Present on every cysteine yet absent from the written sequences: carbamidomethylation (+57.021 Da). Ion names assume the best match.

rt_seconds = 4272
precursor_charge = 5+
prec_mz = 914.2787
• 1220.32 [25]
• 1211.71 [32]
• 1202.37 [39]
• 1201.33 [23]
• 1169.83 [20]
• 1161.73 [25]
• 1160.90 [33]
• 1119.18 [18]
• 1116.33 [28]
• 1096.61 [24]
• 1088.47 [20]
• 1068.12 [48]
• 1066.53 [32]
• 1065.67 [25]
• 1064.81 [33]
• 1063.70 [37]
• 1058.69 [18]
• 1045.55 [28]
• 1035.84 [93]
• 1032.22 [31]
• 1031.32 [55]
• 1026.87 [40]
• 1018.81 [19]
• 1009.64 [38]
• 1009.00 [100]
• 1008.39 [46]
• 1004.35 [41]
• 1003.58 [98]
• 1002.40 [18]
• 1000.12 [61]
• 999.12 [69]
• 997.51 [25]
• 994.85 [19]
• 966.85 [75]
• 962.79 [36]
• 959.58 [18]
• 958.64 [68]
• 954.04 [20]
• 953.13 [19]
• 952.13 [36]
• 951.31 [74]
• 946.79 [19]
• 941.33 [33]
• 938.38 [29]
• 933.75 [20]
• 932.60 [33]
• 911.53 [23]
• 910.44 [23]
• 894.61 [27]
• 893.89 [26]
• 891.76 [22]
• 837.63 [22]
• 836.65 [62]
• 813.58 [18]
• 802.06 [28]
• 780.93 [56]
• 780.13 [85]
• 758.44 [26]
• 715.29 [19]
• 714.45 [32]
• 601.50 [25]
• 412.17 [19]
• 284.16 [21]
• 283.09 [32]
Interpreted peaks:
941.33: b25^3
First choice: VSLARALFMEPTLLMLDEPTNHLDLNAVIWLNNYLQGWR [tentative, 50%]

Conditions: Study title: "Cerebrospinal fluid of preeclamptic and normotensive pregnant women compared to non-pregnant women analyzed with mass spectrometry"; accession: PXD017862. The sample under study is from Homo sapiens. The study asks whether pregnancy-related proteins in cerebrospinal fluid are associated with preeclampsia. CSF collected at spinal anesthesia from preeclamptic women, normotensive pregnant women and non-pregnant women was compared by label-free proteomics. Sample conditions: material: cerebrospinal fluid; clinical group: preeclampsia. Proteins were digested with trypsin. The data come from Orbitrap Fusion Lumos. MS2 resolution: low (0.5 m/z tolerance).